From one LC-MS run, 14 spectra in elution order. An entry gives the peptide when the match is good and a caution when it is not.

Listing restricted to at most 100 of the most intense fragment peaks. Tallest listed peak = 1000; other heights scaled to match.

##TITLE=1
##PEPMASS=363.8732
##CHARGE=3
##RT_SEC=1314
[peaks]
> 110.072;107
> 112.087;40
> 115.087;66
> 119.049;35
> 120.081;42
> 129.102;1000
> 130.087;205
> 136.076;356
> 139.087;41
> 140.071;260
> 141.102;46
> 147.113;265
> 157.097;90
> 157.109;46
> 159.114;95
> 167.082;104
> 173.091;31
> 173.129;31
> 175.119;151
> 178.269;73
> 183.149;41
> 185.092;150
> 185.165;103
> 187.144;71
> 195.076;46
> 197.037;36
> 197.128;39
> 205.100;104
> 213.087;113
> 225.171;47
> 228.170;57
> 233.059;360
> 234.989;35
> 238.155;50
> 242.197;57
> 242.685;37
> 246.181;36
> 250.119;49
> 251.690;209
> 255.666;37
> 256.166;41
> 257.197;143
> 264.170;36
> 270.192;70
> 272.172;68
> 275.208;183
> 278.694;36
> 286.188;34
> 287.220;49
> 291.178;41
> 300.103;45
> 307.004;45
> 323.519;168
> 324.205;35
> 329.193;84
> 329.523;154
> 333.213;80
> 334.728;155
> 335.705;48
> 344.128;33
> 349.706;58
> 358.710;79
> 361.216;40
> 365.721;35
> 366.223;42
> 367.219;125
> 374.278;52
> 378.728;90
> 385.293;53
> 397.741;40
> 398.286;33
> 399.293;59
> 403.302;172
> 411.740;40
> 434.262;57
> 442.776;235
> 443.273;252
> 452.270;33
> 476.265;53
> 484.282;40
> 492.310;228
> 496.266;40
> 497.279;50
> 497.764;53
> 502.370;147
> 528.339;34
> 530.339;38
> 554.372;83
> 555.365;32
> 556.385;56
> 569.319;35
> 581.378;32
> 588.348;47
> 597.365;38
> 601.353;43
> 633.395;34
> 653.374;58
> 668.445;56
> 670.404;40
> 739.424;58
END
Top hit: not identified

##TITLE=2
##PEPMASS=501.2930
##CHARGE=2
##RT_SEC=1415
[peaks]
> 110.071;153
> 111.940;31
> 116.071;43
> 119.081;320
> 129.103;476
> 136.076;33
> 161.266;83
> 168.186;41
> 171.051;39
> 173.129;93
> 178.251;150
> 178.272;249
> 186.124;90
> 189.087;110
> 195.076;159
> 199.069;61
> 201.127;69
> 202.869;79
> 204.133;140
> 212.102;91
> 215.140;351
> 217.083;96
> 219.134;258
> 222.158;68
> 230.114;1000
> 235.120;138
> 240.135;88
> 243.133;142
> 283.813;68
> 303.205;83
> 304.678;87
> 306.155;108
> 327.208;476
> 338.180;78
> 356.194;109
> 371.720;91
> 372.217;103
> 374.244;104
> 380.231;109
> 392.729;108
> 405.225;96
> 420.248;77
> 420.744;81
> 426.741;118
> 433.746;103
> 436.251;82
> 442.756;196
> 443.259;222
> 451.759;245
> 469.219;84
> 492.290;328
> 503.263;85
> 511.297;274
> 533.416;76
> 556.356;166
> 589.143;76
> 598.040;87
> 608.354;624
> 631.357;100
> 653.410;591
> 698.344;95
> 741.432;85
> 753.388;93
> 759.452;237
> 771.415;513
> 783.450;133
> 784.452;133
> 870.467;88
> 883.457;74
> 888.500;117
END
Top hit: LEKKFHTV
Confidence: 99%
Also possible: -
Matched peaks:
215.140	a(2)
492.290	precursor-H2O^2
219.134	y(2)
759.452	y(6)
442.756	b(7)^2
110.071	immonium H
243.133	b(2)
784.452	b(6) iso1
783.450	b(6)
888.500	y(7)
380.231	y(6)^2
356.194	y(3)
433.746	b(7)-H2O^2
631.357	y(5)
371.720	y(6)-NH3^2
741.432	y(6)-H2O
503.263	y(4)
338.180	y(3)-H2O
201.127	y(2)-H2O

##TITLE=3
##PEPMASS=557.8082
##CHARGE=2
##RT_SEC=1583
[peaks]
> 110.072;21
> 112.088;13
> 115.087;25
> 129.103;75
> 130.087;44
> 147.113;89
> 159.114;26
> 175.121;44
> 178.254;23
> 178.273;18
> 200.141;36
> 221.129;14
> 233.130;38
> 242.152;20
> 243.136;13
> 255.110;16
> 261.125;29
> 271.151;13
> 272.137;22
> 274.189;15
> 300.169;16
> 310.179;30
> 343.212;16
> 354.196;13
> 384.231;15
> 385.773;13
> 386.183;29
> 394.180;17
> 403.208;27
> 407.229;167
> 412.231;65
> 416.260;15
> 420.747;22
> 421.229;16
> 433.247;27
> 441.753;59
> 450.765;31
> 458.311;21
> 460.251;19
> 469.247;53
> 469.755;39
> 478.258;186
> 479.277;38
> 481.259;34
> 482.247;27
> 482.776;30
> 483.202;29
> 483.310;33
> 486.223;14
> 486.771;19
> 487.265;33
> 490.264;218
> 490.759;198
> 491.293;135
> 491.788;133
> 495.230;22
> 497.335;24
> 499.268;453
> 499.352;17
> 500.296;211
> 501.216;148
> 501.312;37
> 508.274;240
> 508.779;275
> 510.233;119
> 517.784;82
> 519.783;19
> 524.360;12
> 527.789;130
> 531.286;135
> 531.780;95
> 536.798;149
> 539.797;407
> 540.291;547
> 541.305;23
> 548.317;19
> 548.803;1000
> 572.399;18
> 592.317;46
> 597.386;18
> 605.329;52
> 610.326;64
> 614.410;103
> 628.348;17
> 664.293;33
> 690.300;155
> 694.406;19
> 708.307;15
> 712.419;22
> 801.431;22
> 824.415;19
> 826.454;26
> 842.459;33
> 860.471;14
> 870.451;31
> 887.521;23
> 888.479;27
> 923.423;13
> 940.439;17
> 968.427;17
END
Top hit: none found

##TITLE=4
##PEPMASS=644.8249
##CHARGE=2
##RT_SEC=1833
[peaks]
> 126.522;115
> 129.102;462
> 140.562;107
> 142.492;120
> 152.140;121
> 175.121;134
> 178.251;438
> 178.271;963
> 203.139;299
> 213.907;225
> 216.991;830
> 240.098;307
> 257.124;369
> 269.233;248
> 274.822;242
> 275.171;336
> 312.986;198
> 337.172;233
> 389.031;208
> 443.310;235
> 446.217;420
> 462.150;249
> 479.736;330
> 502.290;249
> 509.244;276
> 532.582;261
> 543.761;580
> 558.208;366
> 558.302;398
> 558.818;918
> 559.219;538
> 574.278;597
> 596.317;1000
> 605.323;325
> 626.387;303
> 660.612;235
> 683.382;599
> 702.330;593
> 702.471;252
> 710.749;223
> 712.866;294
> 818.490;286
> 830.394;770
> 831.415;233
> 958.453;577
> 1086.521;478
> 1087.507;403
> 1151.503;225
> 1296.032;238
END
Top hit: RASMQQQQQLA
Confidence: 95%
Also possible: -
Matched peaks:
830.394	b(7)
574.278	b(5)
702.330	b(6)
543.761	b(9)^2
958.453	b(8)
1086.521	b(9)
446.217	b(4)
479.736	b(8)^2
203.139	y(2)

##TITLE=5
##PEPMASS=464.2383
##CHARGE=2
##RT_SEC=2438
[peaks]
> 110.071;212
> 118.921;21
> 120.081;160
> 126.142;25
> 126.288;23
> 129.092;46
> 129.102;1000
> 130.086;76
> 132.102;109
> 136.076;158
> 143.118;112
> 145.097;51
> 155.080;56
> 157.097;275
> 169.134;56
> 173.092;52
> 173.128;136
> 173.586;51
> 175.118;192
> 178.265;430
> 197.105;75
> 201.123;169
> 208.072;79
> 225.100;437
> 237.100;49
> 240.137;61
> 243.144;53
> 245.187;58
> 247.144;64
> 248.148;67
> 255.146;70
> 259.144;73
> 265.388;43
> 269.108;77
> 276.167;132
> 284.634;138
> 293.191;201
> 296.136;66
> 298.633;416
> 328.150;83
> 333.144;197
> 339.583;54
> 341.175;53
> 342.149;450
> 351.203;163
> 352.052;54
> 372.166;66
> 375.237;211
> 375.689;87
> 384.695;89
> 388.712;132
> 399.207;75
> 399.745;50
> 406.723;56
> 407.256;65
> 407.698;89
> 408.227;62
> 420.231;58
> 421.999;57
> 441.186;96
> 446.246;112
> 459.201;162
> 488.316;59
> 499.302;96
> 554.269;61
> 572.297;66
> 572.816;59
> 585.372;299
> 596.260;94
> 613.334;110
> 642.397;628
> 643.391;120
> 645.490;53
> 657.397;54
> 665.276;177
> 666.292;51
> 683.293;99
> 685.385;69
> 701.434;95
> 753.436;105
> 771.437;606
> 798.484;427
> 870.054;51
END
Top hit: SHAYHSIL
Confidence: 90%
Also possible: -
Matched peaks:
342.149	b(6)^2
225.100	b(2)
298.633	b(5)^2
110.071	immonium H
333.144	b(6)-H2O^2
665.276	b(6)-H2O
459.201	b(4)
136.076	immonium Y
132.102	y(1)
683.293	b(6)
441.186	b(4)-H2O
596.260	b(5)
197.105	a(2)
372.166	internal-HAY
296.136	b(3)
245.187	y(2)

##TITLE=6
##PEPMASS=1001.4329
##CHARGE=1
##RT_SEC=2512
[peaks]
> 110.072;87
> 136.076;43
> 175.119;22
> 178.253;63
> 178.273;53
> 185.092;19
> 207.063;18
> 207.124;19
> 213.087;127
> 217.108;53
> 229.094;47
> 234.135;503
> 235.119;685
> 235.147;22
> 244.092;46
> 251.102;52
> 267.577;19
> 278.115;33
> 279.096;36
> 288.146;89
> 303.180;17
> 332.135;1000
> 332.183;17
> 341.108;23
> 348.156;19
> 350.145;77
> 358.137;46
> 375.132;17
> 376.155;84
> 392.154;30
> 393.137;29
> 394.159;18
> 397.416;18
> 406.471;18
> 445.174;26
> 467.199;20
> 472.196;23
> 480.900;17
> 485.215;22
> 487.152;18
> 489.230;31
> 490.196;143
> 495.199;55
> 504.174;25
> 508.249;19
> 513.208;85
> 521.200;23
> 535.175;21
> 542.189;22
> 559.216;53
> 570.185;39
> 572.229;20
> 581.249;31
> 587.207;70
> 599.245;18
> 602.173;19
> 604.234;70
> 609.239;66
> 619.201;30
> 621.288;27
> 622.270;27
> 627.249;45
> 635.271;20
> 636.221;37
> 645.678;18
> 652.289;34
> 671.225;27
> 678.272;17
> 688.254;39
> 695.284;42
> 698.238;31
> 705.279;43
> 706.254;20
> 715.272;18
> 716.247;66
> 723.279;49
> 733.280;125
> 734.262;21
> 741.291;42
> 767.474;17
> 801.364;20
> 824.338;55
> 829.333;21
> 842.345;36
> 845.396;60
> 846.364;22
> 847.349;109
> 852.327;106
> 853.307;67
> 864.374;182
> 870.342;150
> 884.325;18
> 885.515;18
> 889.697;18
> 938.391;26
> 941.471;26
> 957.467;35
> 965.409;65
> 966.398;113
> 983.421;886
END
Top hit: HPDYNNEL
Confidence: 95%
Also possible: -
Matched peaks:
983.421	precursor-H2O
235.119	b(2)
864.374	y(7)
870.342	b(7)
490.196	internal-PDYN
733.280	internal-PDYNNE
847.349	y(7)-NH3
852.327	b(7)-H2O
110.072	immonium H
513.208	b(4)
350.145	b(3)
604.234	internal-PDYNN
853.307	b(7)-NH3
609.239	b(5)-H2O
495.199	b(4)-H2O
723.279	b(6)-H2O
358.137	internal-NNE
627.249	b(5)
136.076	immonium Y
741.291	b(6)
842.345	a(7)
652.289	y(5)
489.230	y(4)
392.154	internal-YNN
521.200	internal-YNNE
472.196	y(4)-NH3
485.215	a(4)
846.364	y(7)-H2O
635.271	y(5)-NH3
207.124	a(2)

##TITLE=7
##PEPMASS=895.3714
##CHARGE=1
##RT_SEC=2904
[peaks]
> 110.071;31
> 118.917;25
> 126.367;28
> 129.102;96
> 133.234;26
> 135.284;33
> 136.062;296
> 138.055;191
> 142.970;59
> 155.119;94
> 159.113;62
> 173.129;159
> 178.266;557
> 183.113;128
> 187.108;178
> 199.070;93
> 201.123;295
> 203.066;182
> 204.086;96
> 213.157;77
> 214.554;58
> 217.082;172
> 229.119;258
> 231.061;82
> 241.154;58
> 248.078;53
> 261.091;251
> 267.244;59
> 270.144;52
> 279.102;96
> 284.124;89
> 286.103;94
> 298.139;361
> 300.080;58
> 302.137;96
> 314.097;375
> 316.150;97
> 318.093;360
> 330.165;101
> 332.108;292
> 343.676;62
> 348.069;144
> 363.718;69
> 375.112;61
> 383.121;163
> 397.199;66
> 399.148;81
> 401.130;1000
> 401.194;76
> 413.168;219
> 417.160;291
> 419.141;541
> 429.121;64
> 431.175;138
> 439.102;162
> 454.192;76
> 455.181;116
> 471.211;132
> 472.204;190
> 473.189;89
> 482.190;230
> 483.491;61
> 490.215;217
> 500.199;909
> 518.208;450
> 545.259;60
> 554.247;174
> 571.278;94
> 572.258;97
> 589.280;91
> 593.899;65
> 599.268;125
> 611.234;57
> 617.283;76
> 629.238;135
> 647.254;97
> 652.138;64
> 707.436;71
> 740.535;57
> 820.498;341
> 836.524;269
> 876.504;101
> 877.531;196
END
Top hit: VSDDTVEM
Confidence: 85%
Also possible: -
Matched peaks:
500.199	b(5)-H2O
518.208	b(5)
417.160	b(4)
261.091	y(2)-H2O
490.215	a(5)
187.108	b(2)
599.268	b(6)-H2O
279.102	y(2)
302.137	b(3)
589.280	a(6)
399.148	b(4)-H2O
617.283	b(6)
159.113	a(2)

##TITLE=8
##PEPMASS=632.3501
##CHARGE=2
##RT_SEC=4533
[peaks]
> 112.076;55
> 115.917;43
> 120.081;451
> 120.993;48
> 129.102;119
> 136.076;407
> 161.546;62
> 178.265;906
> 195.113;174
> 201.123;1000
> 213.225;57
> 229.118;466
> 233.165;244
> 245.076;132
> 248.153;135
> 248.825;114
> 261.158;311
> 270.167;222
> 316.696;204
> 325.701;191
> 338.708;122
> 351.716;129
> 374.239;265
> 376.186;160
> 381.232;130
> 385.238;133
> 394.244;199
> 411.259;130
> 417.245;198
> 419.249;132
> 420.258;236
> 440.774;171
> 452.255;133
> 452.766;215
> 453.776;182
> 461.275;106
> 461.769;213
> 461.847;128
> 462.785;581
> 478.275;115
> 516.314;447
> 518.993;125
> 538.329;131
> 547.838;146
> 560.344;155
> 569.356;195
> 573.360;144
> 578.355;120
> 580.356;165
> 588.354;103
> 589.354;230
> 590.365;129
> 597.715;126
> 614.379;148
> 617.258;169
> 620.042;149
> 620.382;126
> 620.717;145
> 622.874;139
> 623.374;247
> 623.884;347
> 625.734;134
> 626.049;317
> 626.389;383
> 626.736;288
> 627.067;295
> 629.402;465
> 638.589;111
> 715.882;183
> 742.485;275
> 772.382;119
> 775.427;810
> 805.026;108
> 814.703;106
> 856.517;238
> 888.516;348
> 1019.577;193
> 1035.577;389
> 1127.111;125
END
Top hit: DIFLSQSVINK
Confidence: 95%
Also possible: -
Matched peaks:
201.123	a(2)
775.427	y(7)
229.118	b(2)
120.081	immonium F
1035.577	y(9)
888.516	y(8)
261.158	y(2)
374.239	y(3)
376.186	b(3)
560.344	y(5)
129.102	y(1)-H2O
461.275	internal-IFLS

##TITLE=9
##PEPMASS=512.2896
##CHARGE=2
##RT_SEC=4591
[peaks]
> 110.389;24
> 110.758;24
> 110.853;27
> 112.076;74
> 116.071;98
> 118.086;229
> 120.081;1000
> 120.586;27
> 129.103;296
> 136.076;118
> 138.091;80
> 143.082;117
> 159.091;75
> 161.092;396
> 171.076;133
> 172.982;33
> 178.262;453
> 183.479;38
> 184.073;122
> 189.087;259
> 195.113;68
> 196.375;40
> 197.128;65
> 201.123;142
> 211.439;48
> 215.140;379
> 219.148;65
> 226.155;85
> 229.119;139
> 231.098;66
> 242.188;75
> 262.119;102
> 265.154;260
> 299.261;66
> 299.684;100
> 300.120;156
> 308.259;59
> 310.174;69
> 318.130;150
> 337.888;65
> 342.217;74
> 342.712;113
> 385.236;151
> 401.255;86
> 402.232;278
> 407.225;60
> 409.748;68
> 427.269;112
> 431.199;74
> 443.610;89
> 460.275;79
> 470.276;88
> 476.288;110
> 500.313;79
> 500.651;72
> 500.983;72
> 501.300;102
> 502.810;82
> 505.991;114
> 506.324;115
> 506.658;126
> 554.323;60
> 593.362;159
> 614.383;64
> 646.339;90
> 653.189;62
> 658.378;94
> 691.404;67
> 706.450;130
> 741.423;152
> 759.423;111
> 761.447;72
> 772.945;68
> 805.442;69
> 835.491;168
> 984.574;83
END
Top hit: TSEIKSLFV
Confidence: 95%
Also possible: -
Matched peaks:
120.081	immonium F
161.092	a(2)
265.154	y(2)
189.087	b(2)
118.086	y(1)
835.491	y(7)
593.362	y(5)
300.120	b(3)-H2O
318.130	b(3)
171.076	b(2)-H2O
706.450	y(6)
759.423	b(7)
476.288	internal-KSLF
646.339	b(6)

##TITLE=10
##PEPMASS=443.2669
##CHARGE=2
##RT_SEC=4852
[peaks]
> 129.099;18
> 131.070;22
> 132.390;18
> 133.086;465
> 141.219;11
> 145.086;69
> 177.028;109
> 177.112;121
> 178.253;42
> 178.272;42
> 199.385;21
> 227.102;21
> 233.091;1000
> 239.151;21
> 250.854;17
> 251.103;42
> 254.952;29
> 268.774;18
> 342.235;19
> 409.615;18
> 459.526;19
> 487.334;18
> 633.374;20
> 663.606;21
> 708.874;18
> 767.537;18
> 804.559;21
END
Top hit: unknown

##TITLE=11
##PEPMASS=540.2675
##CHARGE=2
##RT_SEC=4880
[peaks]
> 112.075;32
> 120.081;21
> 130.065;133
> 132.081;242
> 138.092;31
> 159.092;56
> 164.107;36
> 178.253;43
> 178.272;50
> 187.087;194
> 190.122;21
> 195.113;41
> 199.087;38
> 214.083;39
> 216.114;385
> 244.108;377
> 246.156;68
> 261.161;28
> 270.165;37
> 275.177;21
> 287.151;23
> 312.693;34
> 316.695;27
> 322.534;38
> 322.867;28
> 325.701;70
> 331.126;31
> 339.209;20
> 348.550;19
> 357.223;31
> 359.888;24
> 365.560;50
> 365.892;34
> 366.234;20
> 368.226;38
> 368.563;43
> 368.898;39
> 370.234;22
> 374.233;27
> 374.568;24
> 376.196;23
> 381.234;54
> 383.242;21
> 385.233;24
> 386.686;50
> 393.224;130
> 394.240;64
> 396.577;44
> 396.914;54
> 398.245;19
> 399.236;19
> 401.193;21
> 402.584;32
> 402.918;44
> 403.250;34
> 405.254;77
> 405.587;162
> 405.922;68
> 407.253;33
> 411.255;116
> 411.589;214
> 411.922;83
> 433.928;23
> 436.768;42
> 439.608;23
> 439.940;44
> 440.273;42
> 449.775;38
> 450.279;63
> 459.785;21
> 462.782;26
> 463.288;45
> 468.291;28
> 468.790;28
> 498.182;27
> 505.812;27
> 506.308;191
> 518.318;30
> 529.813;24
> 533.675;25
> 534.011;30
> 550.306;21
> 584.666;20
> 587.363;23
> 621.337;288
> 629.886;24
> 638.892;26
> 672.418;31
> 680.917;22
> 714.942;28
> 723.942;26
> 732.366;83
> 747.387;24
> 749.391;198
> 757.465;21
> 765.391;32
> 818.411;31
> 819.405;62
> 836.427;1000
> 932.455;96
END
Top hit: GWSQDLFRA
Confidence: 99%
Also possible: -
Matched peaks:
836.427	y(7)
216.114	a(2)
244.108	b(2)
621.337	y(5)
749.391	y(6)
506.308	y(4)
393.224	y(3)
732.366	y(6)-NH3
246.156	y(2)
819.405	y(7)-NH3
159.092	immonium W
331.126	internal-SQD
818.411	y(7)-H2O
261.161	internal-LF
376.196	y(3)-NH3
120.081	immonium F

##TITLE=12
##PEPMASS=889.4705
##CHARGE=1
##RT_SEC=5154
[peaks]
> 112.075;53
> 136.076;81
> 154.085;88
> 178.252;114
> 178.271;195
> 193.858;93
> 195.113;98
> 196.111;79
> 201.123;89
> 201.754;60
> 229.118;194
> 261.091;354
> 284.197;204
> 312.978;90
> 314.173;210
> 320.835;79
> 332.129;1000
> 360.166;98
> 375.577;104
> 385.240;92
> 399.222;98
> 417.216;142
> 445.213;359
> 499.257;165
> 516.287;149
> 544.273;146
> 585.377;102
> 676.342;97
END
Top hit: MEALVVEV
Confidence: 80%
Also possible: -
Matched peaks:
332.129	b(3)
445.213	b(4)
261.091	b(2)
314.173	internal-EAL
284.197	internal-ALV
229.118	y(2)-H2O
516.287	a(5)
544.273	b(5)
417.216	a(4)

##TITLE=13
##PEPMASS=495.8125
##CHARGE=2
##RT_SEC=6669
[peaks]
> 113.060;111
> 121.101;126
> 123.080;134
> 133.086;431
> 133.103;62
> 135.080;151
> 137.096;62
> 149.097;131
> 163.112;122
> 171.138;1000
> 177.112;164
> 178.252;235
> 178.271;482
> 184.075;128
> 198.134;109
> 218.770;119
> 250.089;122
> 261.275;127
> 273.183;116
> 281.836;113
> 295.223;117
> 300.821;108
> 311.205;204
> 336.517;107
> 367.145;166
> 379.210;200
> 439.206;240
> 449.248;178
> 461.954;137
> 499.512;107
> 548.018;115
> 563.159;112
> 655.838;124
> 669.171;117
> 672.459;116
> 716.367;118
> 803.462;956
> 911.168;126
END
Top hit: no reliable match

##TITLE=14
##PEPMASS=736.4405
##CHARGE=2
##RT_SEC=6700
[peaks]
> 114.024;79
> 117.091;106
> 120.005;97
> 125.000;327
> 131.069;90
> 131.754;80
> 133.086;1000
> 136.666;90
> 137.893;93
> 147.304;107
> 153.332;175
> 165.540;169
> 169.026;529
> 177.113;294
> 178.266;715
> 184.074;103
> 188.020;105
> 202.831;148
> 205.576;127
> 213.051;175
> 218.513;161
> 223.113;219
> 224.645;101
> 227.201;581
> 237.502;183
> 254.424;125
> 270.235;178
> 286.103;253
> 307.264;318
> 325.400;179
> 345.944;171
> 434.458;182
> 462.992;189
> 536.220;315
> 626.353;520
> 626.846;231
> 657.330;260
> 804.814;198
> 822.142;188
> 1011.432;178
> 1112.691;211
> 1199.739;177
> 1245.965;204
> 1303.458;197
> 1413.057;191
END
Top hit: no reliable match

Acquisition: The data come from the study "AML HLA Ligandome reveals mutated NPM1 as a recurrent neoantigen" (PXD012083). The sample analysed here came from Homo sapiens. Experimental condition: clinical group: acute myeloid leukemia; extract: HLA-bound peptides (immunoprecipitation). Note that the peptides were measured with no protease digestion. The technique used to fragment the peptides was HCD.